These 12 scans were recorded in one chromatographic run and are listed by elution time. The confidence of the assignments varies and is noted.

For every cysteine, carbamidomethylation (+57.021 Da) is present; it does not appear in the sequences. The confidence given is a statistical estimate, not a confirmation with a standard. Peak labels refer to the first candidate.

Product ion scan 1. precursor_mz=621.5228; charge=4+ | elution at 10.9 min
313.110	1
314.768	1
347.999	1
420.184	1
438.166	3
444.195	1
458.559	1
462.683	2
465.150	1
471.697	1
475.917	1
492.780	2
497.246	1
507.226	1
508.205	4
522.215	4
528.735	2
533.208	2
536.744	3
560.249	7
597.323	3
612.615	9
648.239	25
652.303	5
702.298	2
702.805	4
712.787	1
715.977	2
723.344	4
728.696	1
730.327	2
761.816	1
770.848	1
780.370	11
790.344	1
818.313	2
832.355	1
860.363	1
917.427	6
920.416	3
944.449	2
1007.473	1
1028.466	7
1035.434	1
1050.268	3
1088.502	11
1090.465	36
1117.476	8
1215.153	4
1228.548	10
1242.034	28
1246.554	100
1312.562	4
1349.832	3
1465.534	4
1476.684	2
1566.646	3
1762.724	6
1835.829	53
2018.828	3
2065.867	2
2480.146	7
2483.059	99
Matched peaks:
- y5+, 652.303
- y6+, 723.344
- y7+, 780.370
- y8+, 917.427
- y15+, 1835.829
- y15+++, 612.615
- y17+, 2065.867
- b4+, 533.208
- b5+, 648.239
- b11++, 702.298
- b12+, 1566.646
- b18+++, 715.977
- y14-NH3++, 860.363
- prec++, 1242.034
- prec+, 2483.059
- int. RPQD, 497.246
Candidate: RCTDDVRPQDCYHGAGEQYR
P(correct): 90%
Modified residues: only the fixed ones
Chemical formula: C100H151N35O36S2
Intensity explained: 48%

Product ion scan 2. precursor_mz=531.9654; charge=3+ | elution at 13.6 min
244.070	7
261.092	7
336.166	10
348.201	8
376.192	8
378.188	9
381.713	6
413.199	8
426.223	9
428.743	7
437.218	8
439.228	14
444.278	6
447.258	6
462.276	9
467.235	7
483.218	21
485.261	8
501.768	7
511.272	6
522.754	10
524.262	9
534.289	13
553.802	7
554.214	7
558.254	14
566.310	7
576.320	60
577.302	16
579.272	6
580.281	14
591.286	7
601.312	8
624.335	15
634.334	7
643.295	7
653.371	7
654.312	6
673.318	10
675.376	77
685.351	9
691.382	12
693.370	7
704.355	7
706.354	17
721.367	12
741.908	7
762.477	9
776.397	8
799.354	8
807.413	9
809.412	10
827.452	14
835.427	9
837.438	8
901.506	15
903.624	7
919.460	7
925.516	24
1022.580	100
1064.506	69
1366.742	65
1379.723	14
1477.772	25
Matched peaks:
- y4+, 376.192
- y6+, 576.320
- y7+, 675.376
- y9+, 925.516
- y10+, 1022.580
- y13+, 1366.742
- y12-H2O++, 624.335
- y14-NH3+, 1477.772
- int. PHL, 348.201
Candidate: VQTDKPHLVSLGSGR
P(correct): 90%
Modified residues: none
Chemical formula: C68H116N22O22
Intensity explained: 40%

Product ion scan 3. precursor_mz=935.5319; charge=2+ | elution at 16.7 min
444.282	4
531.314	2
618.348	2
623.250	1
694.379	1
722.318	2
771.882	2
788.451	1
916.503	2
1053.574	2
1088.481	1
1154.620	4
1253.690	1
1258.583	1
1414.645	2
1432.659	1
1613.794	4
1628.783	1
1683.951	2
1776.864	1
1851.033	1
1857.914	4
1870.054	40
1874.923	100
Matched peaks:
- y6+, 694.379
- y16+, 1683.951
- prec+, 1870.054
Candidate: VSPHSGVVALTKPVPEPR
P(correct): 60%
Runners-up: none of these (confidence 40%)

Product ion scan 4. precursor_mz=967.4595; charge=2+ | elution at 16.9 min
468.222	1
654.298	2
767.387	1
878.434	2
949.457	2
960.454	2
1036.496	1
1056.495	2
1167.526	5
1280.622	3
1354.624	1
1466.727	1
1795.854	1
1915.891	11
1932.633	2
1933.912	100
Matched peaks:
- y8+, 878.434
- y9+, 949.457
- y10+, 1036.496
- y11+, 1167.526
- y12+, 1280.622
- b5+, 468.222
- b6+, 654.298
- b7+, 767.387
- b10+, 1056.495
- b13+, 1354.624
- prec+, 1933.912
Candidate: HTASAWLMSAPNSGPHNR
P(correct): 90%
Modified residues: none
Chemical formula: C82H124N28O25S
Intensity explained: 86%

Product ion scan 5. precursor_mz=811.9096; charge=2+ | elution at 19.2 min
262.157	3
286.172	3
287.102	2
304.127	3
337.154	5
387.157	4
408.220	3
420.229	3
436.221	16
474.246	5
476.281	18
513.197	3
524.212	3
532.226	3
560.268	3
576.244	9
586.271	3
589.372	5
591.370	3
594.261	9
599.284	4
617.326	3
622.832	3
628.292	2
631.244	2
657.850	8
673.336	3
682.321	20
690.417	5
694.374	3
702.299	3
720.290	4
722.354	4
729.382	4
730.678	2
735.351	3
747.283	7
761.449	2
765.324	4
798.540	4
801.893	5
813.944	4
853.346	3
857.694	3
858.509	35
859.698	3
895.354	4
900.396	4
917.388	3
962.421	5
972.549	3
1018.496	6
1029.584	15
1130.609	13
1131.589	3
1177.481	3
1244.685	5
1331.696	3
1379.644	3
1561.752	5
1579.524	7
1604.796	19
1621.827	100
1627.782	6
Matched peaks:
- y4+, 476.281
- y5+, 589.372
- y6+, 690.417
- y7+, 761.449
- y11+, 1130.609
- y12++, 622.832
- y13+, 1331.696
- y15-H2O++, 729.382
Candidate: FSGSNPGNTATLTISR
P(correct): 90%
Modified residues: none
Chemical formula: C68H111N21O25
Intensity explained: 12%

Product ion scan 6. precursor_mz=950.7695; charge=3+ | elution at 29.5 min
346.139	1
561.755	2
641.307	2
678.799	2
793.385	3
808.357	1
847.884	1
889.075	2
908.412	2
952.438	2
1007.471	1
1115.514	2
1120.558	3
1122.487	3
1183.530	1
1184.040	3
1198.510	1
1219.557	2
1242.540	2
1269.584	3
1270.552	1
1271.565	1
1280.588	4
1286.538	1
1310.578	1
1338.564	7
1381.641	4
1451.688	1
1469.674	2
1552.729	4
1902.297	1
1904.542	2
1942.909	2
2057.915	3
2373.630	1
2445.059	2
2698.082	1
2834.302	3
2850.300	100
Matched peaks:
- y6+, 793.385
- y7+, 908.412
- y8+, 1007.471
- y9+, 1120.558
- y10+, 1280.588
- y11+, 1381.641
- y20++, 1183.530
- b8+, 808.357
- b11+, 1122.487
- b11++, 561.755
- b13++, 678.799
- b14+, 1469.674
- b18+, 1942.909
- b19+, 2057.915
- b22+, 2445.059
- b13-H2O+, 1338.564
- b14-H2O+, 1451.688
- b15-H2O+, 1552.729
- prec+, 2850.300
- y20++ isotope, 1184.040
Candidate: ADVQAHGEGQEFSITCLVDEEEMKK
P(correct): 90%
Modified residues: only the fixed ones
Chemical formula: C119H188N32O45S2
Intensity explained: 82%

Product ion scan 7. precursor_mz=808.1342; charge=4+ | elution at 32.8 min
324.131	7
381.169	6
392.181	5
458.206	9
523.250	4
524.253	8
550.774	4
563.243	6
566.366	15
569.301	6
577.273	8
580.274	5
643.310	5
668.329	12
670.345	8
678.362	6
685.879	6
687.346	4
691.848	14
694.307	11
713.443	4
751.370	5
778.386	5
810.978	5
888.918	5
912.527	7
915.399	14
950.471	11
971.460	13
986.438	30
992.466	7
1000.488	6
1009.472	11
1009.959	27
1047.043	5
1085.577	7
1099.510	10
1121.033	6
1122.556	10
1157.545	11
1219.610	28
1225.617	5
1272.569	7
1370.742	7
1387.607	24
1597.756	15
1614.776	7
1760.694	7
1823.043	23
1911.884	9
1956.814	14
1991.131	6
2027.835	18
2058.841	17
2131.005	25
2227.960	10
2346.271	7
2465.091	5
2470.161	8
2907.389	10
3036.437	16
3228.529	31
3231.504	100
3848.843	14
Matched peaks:
- y5+, 668.329
- y7+, 915.399
- y7++, 458.206
- y8+, 986.438
- y9+, 1099.510
- y16+, 1911.884
- y24+++, 950.471
- b3+, 324.131
- b6+, 577.273
- b18++, 1009.472
- b19+, 2131.005
- b20++, 1122.556
- b23-H2O++, 1272.569
Candidate: GHEGPVWQVAWAHPMYGNILASCSYDRK
P(correct): 90%
Modified residues: only the fixed ones
Chemical formula: C145H209N41O40S2
Intensity explained: 21%

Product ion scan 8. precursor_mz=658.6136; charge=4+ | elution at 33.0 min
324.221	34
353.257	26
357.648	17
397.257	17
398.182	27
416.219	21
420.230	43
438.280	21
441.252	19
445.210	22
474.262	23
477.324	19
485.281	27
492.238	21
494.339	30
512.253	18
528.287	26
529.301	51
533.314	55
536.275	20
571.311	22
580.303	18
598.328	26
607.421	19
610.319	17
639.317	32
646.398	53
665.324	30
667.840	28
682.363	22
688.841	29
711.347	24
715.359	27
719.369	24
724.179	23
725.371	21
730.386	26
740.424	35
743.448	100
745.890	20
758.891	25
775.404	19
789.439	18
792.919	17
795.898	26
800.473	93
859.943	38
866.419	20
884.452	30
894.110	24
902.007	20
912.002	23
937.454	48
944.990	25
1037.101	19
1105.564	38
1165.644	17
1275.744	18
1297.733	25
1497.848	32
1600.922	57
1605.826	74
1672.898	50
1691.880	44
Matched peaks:
- y3+, 420.230
- y4+, 533.314
- y5+, 646.398
- y6+, 743.448
- y7+, 800.473
- b7+, 866.419
- b8+, 937.454
- b11++, 639.317
- b15+, 1605.826
- b16++, 859.943
- b18++, 944.990
Candidate: IYHSHIDAPKDIASGLIGPLIICK
P(correct): 90%
Modified residues: only the fixed ones
Chemical formula: C120H195N31O33S
Intensity explained: 30%

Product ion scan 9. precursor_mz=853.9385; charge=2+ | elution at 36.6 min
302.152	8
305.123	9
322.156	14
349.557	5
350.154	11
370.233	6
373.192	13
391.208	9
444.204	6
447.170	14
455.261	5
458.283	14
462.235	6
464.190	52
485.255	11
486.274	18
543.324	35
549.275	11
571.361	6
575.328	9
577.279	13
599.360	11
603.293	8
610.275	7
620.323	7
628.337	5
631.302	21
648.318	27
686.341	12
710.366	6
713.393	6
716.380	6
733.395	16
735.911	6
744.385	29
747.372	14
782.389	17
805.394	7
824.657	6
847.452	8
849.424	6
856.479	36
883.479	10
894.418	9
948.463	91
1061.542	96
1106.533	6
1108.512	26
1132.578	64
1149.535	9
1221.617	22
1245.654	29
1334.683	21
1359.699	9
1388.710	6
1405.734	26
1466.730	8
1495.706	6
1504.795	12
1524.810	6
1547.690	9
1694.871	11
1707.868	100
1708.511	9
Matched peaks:
- y7+, 894.418
- y9+, 1108.512
- y10+, 1221.617
- y11+, 1334.683
- y12+, 1405.734
- y13+, 1504.795
- b3+, 302.152
- b4+, 373.192
- b5+, 486.274
- b6+, 599.360
- b12+, 1388.710
- y13-NH3++, 744.385
- b12-NH3++, 686.341
- a5+, 458.283
- a6+, 571.361
Candidate: AMVALIDVFHQYSGR
P(correct): 99%
Modified residues: none
Chemical formula: C77H119N21O21S
Intensity explained: 21%
Probably mixed in: WYNLAIGSTCPWLK (2+), giving b4+ 577.279, b5+ 648.318, y8+ 948.463, y9+ 1061.542, y10+ 1132.578

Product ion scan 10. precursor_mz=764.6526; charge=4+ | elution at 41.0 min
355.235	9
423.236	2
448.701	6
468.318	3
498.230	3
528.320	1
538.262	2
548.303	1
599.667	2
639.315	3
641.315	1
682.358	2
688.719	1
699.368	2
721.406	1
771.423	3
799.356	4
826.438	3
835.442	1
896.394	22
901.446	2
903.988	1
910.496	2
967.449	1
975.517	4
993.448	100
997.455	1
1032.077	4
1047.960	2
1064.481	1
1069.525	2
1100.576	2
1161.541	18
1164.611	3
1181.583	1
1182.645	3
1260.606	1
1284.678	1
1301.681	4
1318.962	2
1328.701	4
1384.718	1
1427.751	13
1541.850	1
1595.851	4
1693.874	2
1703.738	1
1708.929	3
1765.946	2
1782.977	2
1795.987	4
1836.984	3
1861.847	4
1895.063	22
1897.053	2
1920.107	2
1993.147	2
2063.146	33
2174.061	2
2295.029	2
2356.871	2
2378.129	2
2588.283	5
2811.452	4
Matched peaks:
- y3+, 423.236
- y4+, 538.262
- y5+, 639.315
- y7+, 896.394
- y7++, 448.701
- y8+, 993.448
- y9+, 1064.481
- y10+, 1161.541
- y11+, 1260.606
- y18+, 2174.061
- y20+, 2378.129
- y22+, 2588.283
- b3+, 355.235
- b4+, 468.318
- b15+, 1795.987
- b16+, 1895.063
- b18+, 2063.146
- b18++, 1032.077
- int. PLGFL, 528.320
Candidate: LLQLPLGFLYVHHTYVPAPPCTDFTR
P(correct): 99%
Modified residues: only the fixed ones
Chemical formula: C145H215N35O36S
Intensity explained: 69%

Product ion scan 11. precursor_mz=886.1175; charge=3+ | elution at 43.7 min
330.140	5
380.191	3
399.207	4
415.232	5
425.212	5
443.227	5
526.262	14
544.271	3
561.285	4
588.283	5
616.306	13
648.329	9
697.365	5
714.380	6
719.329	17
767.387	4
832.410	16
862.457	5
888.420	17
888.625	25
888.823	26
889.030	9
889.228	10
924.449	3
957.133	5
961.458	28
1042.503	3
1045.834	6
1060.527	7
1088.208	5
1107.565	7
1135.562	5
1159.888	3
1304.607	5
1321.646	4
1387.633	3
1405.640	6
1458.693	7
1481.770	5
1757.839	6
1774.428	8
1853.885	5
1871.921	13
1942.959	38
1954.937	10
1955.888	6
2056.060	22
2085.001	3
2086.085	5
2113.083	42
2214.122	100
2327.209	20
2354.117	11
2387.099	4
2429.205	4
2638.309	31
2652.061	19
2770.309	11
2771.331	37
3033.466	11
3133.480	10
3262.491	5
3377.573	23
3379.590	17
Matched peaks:
- y6+, 616.306
- y16+, 1871.921
- y17+, 1942.959
- y18+, 2056.060
- y19+, 2113.083
- y20+, 2214.122
- y20++, 1107.565
- y21+, 2327.209
- b4+, 330.140
- b5+, 443.227
- b6+, 544.271
- b8+, 714.380
- y9-NH3+, 961.458
- y16-H2O+, 1853.885
- b5-H2O+, 425.212
- b6-H2O+, 526.262
- b8-NH3+, 697.365
- b20-H2O++, 1060.527
- a5+, 415.232
Candidate: GGNTLTGLALNYIFENSFKPEAGSR
P(correct): 90%
Modified residues: none
Chemical formula: C118H182N32O38
Intensity explained: 44%

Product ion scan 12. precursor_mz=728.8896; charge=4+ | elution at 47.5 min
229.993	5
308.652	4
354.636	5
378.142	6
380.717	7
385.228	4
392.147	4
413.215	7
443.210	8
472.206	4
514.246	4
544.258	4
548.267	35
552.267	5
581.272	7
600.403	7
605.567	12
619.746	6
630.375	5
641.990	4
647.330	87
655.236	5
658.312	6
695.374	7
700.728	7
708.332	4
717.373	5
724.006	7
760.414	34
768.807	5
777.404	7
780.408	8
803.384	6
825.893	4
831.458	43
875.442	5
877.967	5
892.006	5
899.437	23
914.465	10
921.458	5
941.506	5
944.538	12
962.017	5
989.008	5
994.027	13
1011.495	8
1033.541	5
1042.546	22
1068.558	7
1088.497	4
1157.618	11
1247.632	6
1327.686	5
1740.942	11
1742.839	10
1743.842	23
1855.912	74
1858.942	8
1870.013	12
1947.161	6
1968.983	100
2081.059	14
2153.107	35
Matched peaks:
- y4+, 548.267
- y5+, 647.330
- y6+, 760.414
- y6++, 380.717
- y7+, 831.458
- y8+, 944.538
- b4+, 443.210
- b11+, 1157.618
- b16+, 1742.839
- b17+, 1855.912
- b18+, 1968.983
- b20+, 2153.107
- b20-NH3++, 1068.558
- int. FED, 392.147
Candidate: DIVDSIKGELSGHFEDLLLAIVNCVR
P(correct): 90%
Modified residues: only the fixed ones
Chemical formula: C128H210N34O41S
Intensity explained: 56%

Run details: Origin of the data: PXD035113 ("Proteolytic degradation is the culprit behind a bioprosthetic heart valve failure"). Sample species: Homo sapiens. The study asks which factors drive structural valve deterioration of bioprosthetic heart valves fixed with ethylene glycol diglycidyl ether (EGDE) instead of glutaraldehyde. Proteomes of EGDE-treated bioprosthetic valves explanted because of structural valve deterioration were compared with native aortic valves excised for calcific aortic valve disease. Peptides were generated by digestion with trypsin. Analysis was carried out on maXis.